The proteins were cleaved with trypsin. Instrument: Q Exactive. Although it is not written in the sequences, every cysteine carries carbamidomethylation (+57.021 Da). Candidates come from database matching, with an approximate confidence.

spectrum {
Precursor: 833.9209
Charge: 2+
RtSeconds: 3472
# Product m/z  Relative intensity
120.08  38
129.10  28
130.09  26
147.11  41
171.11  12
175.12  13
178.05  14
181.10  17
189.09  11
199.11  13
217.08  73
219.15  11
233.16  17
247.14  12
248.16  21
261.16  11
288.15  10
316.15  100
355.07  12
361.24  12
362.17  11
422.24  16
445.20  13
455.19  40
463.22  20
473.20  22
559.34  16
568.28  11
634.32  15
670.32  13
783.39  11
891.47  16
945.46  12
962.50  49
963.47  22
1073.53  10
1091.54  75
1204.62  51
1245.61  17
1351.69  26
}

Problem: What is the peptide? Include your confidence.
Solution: TDVFLEATRPDFQK
Estimated probability: 0.99
Other possibilities: none close

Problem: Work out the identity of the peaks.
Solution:
120.08,immonium F
129.10,y(1)-H2O
130.09,y(1)-NH3
147.11,y(1)
189.09,a(2)
217.08,b(2)
219.15,internal VF-CO
233.16,internal FL-CO
247.14,internal VF
261.16,internal FL
288.15,a(3)
316.15,b(3)
362.17,internal DVF
422.24,y(3)
445.20,b(4)-H2O
463.22,b(4)
634.32,y(5)
783.39,y(13)²⁺
891.47,y(7)
962.50,y(8)
1073.53,y(9)-H2O
1091.54,y(9)
1204.62,y(10)
1245.61,b(11)
1351.69,y(11)

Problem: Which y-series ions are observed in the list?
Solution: y1, y3, y5, y7, y8, y9, y10, y11 and y13.

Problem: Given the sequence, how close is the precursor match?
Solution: Taking 833.9254 as the calculated m/z, the error equals -5.4 ppm.